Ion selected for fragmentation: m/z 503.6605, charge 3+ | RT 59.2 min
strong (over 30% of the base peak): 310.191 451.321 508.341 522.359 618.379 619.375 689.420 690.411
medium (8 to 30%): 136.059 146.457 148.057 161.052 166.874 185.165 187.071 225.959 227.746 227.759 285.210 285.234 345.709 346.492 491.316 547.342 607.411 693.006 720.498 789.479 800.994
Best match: [TMTpro]-SVQAVLVGK[TMTpro]
Confidence in the match: almost certain, 99%
Modified residues: a TMTpro tag on the N-terminus and a TMTpro tag on K9
Molecular formula: C56[13C]14H123N13[15N]4O18
Precursor mass error: +0.9 ppm
Explained intensity: 47%
Bond coverage: 7 of 8
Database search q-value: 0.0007
Species: Homo sapiens
Fragment assignments:
451.32 y1
508.34 y2
607.41 y3
720.50 y4
491.32 b2
619.38 b3
690.41 b4
789.48 b5

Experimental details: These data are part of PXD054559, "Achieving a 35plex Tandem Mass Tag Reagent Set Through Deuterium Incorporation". Derived from Homo sapiens. Experimental condition: material: cells. Digestion: trypsin. Precursors were fragmented using HCD.